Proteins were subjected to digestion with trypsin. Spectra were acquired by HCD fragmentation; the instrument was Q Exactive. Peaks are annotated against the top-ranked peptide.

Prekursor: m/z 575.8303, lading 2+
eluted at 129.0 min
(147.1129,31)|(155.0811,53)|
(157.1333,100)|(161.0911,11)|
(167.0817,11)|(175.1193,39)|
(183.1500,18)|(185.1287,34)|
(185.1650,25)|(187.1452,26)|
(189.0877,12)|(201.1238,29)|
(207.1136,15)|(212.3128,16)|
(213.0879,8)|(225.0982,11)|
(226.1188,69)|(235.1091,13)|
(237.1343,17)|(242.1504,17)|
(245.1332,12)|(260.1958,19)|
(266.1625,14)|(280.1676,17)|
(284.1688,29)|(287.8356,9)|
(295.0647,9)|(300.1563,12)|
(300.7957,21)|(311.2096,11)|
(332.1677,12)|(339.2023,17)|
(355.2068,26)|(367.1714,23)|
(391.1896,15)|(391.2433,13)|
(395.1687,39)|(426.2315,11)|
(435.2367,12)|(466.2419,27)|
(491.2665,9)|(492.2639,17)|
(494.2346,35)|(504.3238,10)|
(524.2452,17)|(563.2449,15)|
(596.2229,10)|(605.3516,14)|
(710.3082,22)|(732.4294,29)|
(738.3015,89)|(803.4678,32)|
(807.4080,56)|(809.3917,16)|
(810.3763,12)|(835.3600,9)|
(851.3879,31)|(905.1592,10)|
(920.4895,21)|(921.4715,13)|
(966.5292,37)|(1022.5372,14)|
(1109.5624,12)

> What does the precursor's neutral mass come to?
1149.646 Da. Working: subtract the proton mass 1.00728 from the m/z, then multiply by 2.

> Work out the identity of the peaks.
157.1333: a2, 966.5292: y8, 185.1287: b2, 803.4678: y7, 147.1129: y1, 732.4294: y6, 260.1958: y2, 391.2433: y3, 300.1563: internal AID, 504.3238: y4

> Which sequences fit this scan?
AIYAIDLMLK
ID confidence: 99%
Next best: nothing close
Probable co-eluting peptide: AADHVEDLPGALSTLSDLHAHK (4+, m/z 575.04): 355.2068: y3, 395.1687: b4, 492.2639: y4, 494.2346: b5, 605.3516: y5, 738.3015: b7, 807.4080: y7, 851.3879: b8, 920.4895: y8